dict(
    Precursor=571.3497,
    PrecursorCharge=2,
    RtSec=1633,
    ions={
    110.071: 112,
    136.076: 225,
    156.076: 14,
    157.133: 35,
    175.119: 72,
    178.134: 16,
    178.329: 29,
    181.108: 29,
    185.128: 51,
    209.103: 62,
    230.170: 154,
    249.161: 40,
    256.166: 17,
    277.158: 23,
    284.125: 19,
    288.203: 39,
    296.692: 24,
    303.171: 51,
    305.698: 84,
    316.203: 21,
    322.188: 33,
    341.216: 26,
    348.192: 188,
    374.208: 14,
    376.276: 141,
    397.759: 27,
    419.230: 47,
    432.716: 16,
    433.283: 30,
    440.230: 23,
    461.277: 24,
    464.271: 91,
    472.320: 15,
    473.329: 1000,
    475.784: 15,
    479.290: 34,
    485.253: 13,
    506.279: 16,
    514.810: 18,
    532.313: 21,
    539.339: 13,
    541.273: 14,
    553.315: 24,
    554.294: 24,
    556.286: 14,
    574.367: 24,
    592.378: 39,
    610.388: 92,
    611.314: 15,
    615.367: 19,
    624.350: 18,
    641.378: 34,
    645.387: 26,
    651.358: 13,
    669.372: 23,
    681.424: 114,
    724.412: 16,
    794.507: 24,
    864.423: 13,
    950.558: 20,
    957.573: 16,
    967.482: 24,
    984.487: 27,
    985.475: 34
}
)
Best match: LAYIAHPK(tmt) [near certain, 99%]
Modifications: a TMT 6/10/11-plex tag on K8
Monoisotopic mass: 1140.6858 Da
Mass error: -0.9 ppm
Backbone bonds with an ion: 7 of 7
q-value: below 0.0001
Organism: Homo sapiens
Neutral mass: 1140.685 Da
Identified fragments:
y2	473.329
immonium Y	136.076
b3	348.192
intact tag	230.170
y1	376.276
y4	681.424
immonium H	110.071
y3	610.388
internal-AH	209.103
b2	185.128
internal-AYIA	419.230
y3-H2O	592.378
a2	157.133
y6++	479.290
a6	641.378
internal-IAH	322.188
a4	433.283
internal-AH-CO	181.108
y5++	397.759
y4++	341.216
y5	794.507
b4	461.277
b6	669.372
b5	532.313
y7++	514.810
y6	957.573
internal-YIAH	485.253
b6-H2O	651.358

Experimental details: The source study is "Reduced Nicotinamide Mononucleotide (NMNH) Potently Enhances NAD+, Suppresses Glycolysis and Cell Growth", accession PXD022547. Species: Homo sapiens. Experimental condition: material: cultured cells. Cleaved with trypsin. Spectra were recorded on Orbitrap Fusion Lumos using HCD fragmentation.